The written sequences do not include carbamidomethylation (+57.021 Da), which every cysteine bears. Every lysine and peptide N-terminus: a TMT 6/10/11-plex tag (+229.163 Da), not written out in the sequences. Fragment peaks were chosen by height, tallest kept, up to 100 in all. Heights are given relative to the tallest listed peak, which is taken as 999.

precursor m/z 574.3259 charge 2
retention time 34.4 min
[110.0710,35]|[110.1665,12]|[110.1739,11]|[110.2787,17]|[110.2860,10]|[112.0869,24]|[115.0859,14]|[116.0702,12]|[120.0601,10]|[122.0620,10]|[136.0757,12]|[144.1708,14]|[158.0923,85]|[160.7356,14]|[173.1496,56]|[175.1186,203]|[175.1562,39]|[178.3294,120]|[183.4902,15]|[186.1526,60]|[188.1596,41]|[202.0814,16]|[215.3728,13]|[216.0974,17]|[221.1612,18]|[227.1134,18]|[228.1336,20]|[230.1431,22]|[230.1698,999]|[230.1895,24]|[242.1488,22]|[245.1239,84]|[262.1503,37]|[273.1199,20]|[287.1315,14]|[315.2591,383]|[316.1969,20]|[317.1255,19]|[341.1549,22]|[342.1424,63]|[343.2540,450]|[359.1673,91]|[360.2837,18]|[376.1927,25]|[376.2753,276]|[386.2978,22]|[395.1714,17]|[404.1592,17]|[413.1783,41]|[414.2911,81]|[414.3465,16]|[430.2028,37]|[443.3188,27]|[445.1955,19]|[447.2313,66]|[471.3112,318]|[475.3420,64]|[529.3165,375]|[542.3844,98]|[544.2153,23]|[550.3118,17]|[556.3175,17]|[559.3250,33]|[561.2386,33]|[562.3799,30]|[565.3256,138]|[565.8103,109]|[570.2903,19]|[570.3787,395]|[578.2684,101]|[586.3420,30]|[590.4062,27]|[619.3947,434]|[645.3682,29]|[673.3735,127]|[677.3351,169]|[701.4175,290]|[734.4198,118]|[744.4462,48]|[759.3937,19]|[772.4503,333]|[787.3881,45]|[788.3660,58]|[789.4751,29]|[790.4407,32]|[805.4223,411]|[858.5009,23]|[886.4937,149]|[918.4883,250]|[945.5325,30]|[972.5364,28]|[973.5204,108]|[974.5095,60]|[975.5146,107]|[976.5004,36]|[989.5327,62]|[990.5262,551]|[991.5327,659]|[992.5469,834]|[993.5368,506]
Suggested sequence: LQVMANSR
Match probability: 99%
Mods: only the fixed ones
Formula: C45[13C]4H87N14[15N]O14S
Calculated mass: 1146.6382 Da
Share of listed intensity explained: 44%
Organism: Homo sapiens
Fragment assignments: 112.0869 (imm. R-NH3), 158.0923 (y1-NH3), 175.1186 (y1), 230.1698 (whole tag), 245.1239 (y2-NH3), 262.1503 (y2), 273.1199 (int ANS), 315.2591 (a1), 317.1255 (int MAN), 343.2540 (b1), 359.1673 (y3-NH3), 376.1927 (y3), 404.1592 (int MANS), 430.2028 (y4-NH3), 443.3188 (a2), 447.2313 (y4), 471.3112 (b2), 542.3844 (a3), 561.2386 (y5-NH3), 565.3256 (precursor-H2O 2+), 565.8103 (precursor-NH3 2+), 570.3787 (b3), 578.2684 (y5), 677.3351 (y6), 701.4175 (b4), 772.4503 (b5), 787.3881 (y7-H2O), 788.3660 (y7-NH3), 858.5009 (a6), 886.4937 (b6), 945.5325 (a7), 973.5204 (b7)
Probable second peptide in the scan: IADGSVK/2 at m/z 574.36, with 376.2753 (y1), 414.2911 (b2), 475.3420 (y2), 529.3165 (b3), 619.3947 (y4), 673.3735 (b5), 734.4198 (y5)

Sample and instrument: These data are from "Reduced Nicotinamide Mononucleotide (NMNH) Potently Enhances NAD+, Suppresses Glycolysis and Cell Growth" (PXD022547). The sample derives from Homo sapiens. Sample details: material: cultured cells. Cleavage enzyme: trypsin. Spectra from Orbitrap Fusion Lumos, fragmentation method HCD.